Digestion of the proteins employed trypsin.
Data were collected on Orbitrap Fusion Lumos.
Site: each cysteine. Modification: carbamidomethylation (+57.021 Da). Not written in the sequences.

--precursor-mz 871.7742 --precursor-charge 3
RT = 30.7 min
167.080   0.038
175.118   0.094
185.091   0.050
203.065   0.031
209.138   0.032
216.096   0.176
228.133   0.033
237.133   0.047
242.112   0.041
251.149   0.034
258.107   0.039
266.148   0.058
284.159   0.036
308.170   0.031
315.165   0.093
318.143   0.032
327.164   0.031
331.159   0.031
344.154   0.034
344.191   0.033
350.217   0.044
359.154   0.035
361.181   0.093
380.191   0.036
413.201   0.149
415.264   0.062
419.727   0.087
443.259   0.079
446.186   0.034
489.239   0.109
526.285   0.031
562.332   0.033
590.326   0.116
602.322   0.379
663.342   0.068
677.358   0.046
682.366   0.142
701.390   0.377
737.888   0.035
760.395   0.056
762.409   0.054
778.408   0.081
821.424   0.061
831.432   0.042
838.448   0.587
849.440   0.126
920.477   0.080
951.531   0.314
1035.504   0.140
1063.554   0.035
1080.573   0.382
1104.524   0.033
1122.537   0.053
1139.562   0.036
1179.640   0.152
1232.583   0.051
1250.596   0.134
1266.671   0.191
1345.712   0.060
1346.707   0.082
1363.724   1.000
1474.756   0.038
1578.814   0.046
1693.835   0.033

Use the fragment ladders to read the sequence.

At charge 3+, a precursor m/z of 871.7742 gives a neutral mass of 2612.301 Da.

y series | from C-terminus | start H2O + H+ (19.018):
y1 175.118: +156.100 = R
y? 361.181: +186.063 = maybe W, or A + D, or E + G; order not shown
y? 489.239: +128.058 = Q
y? 602.322: +113.083 = L/I
y? 701.390: +99.068 = V
y? 838.448: +137.058 = H
y? 951.531: +113.083 = L/I
y? 1080.573: +129.042 = E
y? 1179.640: +99.067 = V
y? 1266.671: +87.031 = S
y? 1363.724: +97.053 = P
y? 1578.814: +215.090 = maybe N + T, or Q + S; order not shown
y? 1693.835: +115.021 = D
The whole peptide (MH+) lies 919.47 above the last y ion, matching a stretch of undetermined residues

b ions, from the N-terminus, starting at a proton (1.007):
b? 344.191: +343.184 = a stretch of undetermined residues
b? 443.259: +99.068 = V
b? 590.326: +147.067 = F
b? 677.358: +87.032 = S
b? 778.408: +101.050 = T
b? 849.440: +71.032 = A
b? 920.477: +71.037 = A
b? 1035.504: +115.027 = D
b? 1122.537: +87.033 = S
b? 1250.596: +128.059 = Q

The steps fix [343.184 Da]VFSTAADSQPSVELHVLQ[186.063 Da]R, where a mass stands for residues that they leave open. L = Leu or Ile.

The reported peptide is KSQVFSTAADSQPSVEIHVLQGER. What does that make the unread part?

- KSQ: calculated 343.186, observed 343.184
- GE: calculated 186.064, observed 186.063
Peptide mass: 2612.319 Da (calculated).

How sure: very strong
Peak identities:
mz,ion
167.080,int PS-H2O
175.118,y1
185.091,int PS
203.065,int DS
209.138,int HV-CO
216.096,int SQ
228.133,int QV
237.133,int HV
251.149,int IH
258.107,int AAD
266.148,int PSV-H2O
284.159,int PSV
315.165,int SQV
327.164,b3-NH3
331.159,int STAA
344.154,y3-NH3
344.191,b3
350.217,int IHV
359.154,int TAAD
361.181,y3
380.191,int EIH
413.201,int PSVE
415.264,a4
419.727,y7^2+
443.259,b4
489.239,y4
526.285,int PSVEI
562.332,a5
590.326,b5
602.322,y5
663.342,int PSVEIH
677.358,b6
682.366,y12^2+
701.390,y6
737.888,y13-NH3^2+
760.395,b7-H2O
778.408,b7
821.424,y7-NH3
831.432,b8-H2O
838.448,y7
849.440,b8
920.477,b9
951.531,y8
1035.504,b10
1063.554,y9-NH3
1080.573,y9
1104.524,b11-H2O
1122.537,b11
1179.640,y10
1232.583,b12-H2O
1250.596,b12
1266.671,y11
1345.712,y12-H2O
1346.707,y12-NH3
1363.724,y12
1474.756,y13-NH3
1578.814,y14
1693.835,y15